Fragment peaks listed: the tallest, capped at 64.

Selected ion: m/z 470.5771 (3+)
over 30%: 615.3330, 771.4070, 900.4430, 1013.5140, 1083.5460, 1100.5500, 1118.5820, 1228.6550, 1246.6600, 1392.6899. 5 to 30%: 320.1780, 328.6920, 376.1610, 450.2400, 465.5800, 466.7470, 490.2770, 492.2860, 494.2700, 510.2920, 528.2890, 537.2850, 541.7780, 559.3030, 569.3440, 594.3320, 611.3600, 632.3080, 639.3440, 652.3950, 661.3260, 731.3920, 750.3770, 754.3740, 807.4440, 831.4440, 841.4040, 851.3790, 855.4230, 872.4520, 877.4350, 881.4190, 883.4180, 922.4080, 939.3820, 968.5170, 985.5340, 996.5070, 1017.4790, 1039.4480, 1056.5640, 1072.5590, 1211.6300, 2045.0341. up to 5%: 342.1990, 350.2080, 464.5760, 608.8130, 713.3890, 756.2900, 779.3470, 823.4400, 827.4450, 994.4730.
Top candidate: RLRTEDELSKY (high, 98%)
Mods: none; Formula: C60H100N18O21; Precursor mass error: -15.3 ppm; Bonds covered: 7 of 10; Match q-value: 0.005; Source protein: Coiled-coil domain-containing protein 186 (CCDC186, Q7Z3E2); Protein's organism: Homo sapiens; Observed mass: 1408.709 Da
Peak labels:
ion	m/z
y5++	320.1780
b5++	328.6920
prec-H2O+++	464.5760
y4-H2O	492.2860
y4	510.2920
b9-H2O++	541.7780
y5	639.3440
y6	754.3740
b6	771.4070
a7	872.4520
y7	883.4180
b7	900.4430
a8	985.5340
b8-NH3	996.5070
b8	1013.5140
a9	1072.5590
b9-NH3	1083.5460
b9	1100.5500
b10-NH3	1211.6300
b10	1228.6550

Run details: Sampled organism(s): Homo sapiens. Recorded for this sample: material: pleural effusion cells; clinical group: epithelioid malignant pleural mesothelioma; extract: HLA class I peptides (W6/32 immunoprecipitation). Digestion protocol: none (no protease). Measured on Bruker Daltonics timsTOF series.